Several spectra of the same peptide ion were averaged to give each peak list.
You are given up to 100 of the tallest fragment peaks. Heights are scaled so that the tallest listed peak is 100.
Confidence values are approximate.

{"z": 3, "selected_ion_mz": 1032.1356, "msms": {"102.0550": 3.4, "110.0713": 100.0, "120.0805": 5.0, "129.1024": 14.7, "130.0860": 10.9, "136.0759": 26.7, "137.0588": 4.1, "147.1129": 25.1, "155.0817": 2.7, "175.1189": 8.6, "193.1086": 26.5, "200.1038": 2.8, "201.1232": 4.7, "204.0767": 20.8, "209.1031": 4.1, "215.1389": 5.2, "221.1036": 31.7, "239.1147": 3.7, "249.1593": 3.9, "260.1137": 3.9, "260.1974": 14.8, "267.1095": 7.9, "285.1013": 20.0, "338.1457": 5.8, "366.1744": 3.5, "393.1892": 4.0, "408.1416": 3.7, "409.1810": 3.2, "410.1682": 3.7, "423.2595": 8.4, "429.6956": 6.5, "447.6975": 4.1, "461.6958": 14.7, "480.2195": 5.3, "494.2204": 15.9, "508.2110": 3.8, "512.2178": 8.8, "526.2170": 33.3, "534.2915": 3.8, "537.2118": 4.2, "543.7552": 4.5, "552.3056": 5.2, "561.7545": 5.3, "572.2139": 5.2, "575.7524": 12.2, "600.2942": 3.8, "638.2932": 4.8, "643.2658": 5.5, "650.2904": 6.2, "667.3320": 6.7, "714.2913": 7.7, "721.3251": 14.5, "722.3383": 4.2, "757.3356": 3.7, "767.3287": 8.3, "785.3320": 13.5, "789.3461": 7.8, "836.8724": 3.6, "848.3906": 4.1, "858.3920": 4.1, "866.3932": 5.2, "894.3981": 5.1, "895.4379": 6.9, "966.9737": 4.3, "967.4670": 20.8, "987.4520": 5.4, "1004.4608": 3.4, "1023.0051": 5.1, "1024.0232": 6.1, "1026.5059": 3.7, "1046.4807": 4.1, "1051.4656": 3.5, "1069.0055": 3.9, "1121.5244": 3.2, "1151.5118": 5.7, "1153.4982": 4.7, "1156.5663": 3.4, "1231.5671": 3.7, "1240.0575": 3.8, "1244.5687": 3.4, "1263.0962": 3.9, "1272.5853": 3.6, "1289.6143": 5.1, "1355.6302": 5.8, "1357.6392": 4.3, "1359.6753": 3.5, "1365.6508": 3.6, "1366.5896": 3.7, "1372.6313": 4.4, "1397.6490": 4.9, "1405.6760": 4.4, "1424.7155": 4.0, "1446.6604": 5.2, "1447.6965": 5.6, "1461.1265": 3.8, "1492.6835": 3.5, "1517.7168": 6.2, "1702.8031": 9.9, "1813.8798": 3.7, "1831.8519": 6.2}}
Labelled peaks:
- 147.1129: y1
- 260.1974: y2
- 423.2595: y3
- 552.3056: y4
- 667.3320: y5
- 895.4379: y7
- 1046.4807: y8
- 1359.6753: y11
- 1446.6604: y12
- 1517.7168: y13
- 1702.8031: y15
- 1831.8519: y16
- 1405.6760: y26²⁺
- 285.1013: b2
- 572.2139: b5
- 643.2658: b6
- 714.2913: b7
- 785.3320: b8
- 461.6958: b9²⁺
- 526.2170: b10²⁺
- 575.7524: b11²⁺
- 789.3461: b15²⁺
- 129.1024: y1-H2O
- 130.0860: y1-NH3
- 534.2915: y4-H2O
- 650.2904: y5-NH3
- 221.1036: b2-CH4SO
- 393.1892: b4-CH4SO
- 508.2110: b5-CH4SO
- 721.3251: b8-CH4SO
- 767.3287: b8-H2O
- 858.3920: b9-CH4SO
- 757.3356: a8
- 200.1038: int(QA)
- 209.1031: int(AH)
- 239.1147: int(HE-CO)
- 267.1095: int(HE)
- 338.1457: int(AHE)
- 366.1744: int(HEV)
- 408.1416: int(DEY)
- 409.1810: int(AAHE)
- 102.0550: imm. E
- 110.0713: imm. H
- 136.0759: imm. Y
- 722.3383: b8-CH4SO isotope
Proposed sequence: HM[Oxidation]TADAAAHEVIEGQASALEELDDEYLK plus a sodium ion in place of a proton (+21.982 Da), site not determined, probability 0.98

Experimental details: organism=Escherichia coli. Fragmentation was carried out by HCD.